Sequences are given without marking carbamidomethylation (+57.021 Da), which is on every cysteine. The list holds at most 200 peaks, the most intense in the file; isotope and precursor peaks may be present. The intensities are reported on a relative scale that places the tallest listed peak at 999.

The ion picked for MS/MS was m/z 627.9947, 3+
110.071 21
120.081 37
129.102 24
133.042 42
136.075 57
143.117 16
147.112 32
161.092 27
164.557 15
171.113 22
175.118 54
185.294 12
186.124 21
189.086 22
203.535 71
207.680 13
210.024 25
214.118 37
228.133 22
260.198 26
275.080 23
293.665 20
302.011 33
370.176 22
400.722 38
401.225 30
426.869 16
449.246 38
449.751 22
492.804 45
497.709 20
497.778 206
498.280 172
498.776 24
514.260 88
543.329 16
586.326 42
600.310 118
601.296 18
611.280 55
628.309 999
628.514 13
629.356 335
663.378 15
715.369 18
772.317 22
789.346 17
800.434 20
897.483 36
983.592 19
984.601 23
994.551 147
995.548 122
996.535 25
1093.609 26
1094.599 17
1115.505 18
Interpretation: TSCNLNVVPPHVEFLR (90%)
Calculated monoisotopic mass: 1880.9567 Da | Mass error: +3.0 ppm | Backbone bonds with an ion: 7 of 15 | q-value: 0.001 | Source protein: Titin (TTN, Q8WZ42) | Protein positions: 13290-13305 | Taxon: Homo sapiens | Precursor neutral mass: 1880.962 Da
Assigned peaks:
110.07 immonium H
120.08 immonium F
133.04 immonium C(cam)
161.09 a(2)
175.12 y(1)
186.12 int(NV-CO)
189.09 b(2)
214.12 int(NV)
228.13 int(NL)
275.08 int(CN)
400.72 y(6)++
401.23 y(6)++ iso1
449.25 y(7)++
449.75 y(7)++ iso1
497.78 y(8)++
498.28 y(8)++ iso1
601.30 b(11)-H2O++
663.38 y(5)
772.32 b(7)-NH3
789.35 b(7)
800.43 y(6)
897.48 y(7)
994.55 y(8)
995.55 y(8) iso1
1093.61 y(9)

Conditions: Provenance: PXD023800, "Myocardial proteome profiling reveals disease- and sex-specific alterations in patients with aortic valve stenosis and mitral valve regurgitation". The sample was obtained from Homo sapiens. Sample details: run type: pooled QC; method: Q Exactive HF-X, label-free data-dependent acquisition, unfractionated. Proteolysis: trypsin. Fragmentation technique: HCD.